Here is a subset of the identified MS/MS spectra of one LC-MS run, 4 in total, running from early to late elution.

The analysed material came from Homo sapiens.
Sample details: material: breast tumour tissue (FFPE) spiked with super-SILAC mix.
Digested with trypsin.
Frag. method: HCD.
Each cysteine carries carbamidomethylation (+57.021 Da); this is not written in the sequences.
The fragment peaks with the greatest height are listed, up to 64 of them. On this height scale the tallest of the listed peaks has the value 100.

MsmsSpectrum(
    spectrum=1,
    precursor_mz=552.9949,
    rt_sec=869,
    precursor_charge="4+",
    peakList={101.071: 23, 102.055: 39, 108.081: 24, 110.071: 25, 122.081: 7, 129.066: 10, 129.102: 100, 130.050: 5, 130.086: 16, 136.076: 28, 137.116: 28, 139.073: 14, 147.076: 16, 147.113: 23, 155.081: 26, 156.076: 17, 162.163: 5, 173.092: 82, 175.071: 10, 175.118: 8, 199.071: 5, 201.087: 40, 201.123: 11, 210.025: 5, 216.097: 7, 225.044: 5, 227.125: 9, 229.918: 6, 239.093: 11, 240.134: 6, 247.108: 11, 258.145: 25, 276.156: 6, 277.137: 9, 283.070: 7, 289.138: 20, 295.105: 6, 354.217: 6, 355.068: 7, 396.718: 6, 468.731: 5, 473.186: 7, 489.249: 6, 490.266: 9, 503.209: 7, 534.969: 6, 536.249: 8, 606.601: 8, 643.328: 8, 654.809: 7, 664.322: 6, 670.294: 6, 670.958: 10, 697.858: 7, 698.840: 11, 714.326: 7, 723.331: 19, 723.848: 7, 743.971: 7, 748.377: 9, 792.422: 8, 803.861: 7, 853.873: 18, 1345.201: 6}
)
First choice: AESSQTCHSEQGDKKMEEK
Estimated probability: 99%
Calculated mass: 2207.9423 Da
Precursor mass error: +3.7 ppm
Backbone bonds with an ion: 7 of 18
Protein: ATP-dependent DNA helicase Q1 (RECQL, P46063)
Peak annotations:
- 129.102: y1-H2O
- 173.092: a2
- 201.087: b2
- 102.055: imm E
- 110.071: imm H
- 258.145: y2-H2O
- 101.071: imm Q
- 147.113: y1
- 723.331: y12 2+
- 853.873: y14 2+
- 130.086: y1-NH3
- 792.422: y6
- 654.809: y11 2+
- 714.326: y12-H2O 2+
- 503.209: b5
- 396.718: y6 2+
- 276.156: y2
- 670.294: y17 3+

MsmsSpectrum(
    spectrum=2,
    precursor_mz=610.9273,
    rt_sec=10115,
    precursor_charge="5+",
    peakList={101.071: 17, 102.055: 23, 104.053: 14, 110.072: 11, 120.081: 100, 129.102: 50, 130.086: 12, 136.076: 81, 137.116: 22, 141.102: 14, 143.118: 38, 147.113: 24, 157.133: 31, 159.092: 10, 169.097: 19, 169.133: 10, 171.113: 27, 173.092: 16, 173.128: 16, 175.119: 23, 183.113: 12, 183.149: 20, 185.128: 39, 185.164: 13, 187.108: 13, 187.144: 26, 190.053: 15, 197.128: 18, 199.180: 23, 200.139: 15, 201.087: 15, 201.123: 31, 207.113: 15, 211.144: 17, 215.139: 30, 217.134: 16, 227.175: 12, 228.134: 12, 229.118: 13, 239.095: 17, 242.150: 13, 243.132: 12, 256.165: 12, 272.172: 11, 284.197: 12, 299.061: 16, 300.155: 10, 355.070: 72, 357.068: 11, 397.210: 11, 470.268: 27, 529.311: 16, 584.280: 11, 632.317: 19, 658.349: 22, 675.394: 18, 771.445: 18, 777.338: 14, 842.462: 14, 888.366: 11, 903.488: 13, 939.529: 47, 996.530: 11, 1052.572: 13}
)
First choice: LM(+15.99)NETTAVALAYGIYKQDLPALEEKPR
Estimated probability: 90%
Calculated mass: 3049.5794 Da
Precursor mass error: +6.8 ppm
Backbone bonds with an ion: 9 of 26
Protein: Heat shock 70 kDa protein 4 (HSPA4, P34932)
Peak annotations:
- 136.076: imm Y
- 939.529: y8
- 470.268: y8 2+
- 102.055: imm E
- 175.119: y1
- 658.349: y5
- 771.445: y6
- 197.128: b2-CH4SO
- 101.071: imm Q
- 529.311: y4
- 842.462: y7
- 777.338: b7
- 104.053: imm M
- 1052.572: y18 2+
- 242.150: int AVA
- 256.165: int ALA
- 284.197: int VAL
- 272.172: y2
- 397.210: int DLPA
- 996.530: b10-CH4SO

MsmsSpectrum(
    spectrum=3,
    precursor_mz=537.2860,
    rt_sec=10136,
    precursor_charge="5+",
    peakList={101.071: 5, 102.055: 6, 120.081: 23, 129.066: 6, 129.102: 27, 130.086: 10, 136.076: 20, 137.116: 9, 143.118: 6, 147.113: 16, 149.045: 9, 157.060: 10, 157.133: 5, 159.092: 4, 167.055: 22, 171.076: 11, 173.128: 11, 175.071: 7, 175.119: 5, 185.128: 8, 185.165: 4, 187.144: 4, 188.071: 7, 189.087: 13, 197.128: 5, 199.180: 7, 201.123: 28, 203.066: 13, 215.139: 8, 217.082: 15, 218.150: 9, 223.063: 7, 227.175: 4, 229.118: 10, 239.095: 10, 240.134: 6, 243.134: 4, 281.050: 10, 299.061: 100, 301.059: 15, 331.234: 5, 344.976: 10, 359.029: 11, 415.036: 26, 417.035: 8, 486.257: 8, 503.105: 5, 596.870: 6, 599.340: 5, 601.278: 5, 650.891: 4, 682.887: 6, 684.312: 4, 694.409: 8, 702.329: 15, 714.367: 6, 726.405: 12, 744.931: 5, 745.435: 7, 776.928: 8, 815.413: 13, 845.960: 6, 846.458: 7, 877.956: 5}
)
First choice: TDLEKDIISDTSGDFRKLM(+15.99)VALAK
Estimated probability: 90%
Calculated mass: 2681.3946 Da
Precursor mass error: -0.4 ppm
Backbone bonds with an ion: 11 of 23
Peak annotations:
- 201.123: y2-NH3
- 129.102: y1-H2O
- 120.081: imm F
- 147.113: y1
- 217.082: b2
- 702.329: b6
- 189.087: a2
- 815.413: b7
- 726.405: y13 2+
- 130.086: y1-NH3
- 218.150: y2
- 486.257: int DLEK
- 776.928: y14 2+
- 694.409: y13-CH4SO 2+
- 846.458: y16-CH4SO 2+ M+1
- 745.435: y14-CH4SO 2+ M+1
- 682.887: y12 2+
- 102.055: imm E
- 596.870: y10 2+
- 845.960: y16-CH4SO 2+
- 877.956: y16 2+
- 744.931: y14-CH4SO 2+
- 331.234: y3
- 684.312: b6-H2O
- 650.891: y12-CH4SO 2+

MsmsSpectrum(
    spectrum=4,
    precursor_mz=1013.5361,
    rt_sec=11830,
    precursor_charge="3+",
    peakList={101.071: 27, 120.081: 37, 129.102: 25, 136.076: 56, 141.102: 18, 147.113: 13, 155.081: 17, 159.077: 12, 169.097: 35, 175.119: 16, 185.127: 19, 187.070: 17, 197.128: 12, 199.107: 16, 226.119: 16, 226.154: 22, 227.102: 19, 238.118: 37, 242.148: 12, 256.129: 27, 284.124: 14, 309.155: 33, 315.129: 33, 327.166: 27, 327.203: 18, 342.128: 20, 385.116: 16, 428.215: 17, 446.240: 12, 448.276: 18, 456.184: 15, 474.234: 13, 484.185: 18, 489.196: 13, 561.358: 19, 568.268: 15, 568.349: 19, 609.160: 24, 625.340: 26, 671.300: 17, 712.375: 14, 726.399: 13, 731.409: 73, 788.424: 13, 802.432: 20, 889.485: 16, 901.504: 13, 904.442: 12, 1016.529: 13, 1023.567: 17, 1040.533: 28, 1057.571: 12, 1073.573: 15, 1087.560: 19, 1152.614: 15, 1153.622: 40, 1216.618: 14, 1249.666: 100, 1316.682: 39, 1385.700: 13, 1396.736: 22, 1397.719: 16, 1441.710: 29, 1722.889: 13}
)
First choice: DAQLSAPTKQLYPASAFPEDFSILTTVK
Estimated probability: 90%
Calculated mass: 3037.5648 Da
Precursor mass error: +7.1 ppm
Backbone bonds with an ion: 13 of 27
Protein: Collagen alpha-1(V) chain (COL5A1, P20908)
Peak annotations:
- 1249.666: y11
- 731.409: int PTKQLY
- 136.076: imm Y
- 1153.622: b11
- 1316.682: b12
- 238.118: int SAP-H2O
- 120.081: imm F
- 315.129: b3
- 1040.533: b10
- 101.071: imm Q
- 256.129: int SAP
- 327.166: int PASA
- 625.340: y11 2+
- 129.102: y1-H2O
- 1396.736: y12
- 342.128: int PED
- 561.358: y5
- 568.349: int PTKQL
- 448.276: y4
- 327.203: int PTK
- 428.215: b4
- 187.070: b2
- 1023.567: y9
- 1152.614: y10
- 568.268: b6-H2O
- 474.234: int PASAF
- 1722.889: y16
- 147.113: y1
- 489.196: int FPED
- 159.077: a2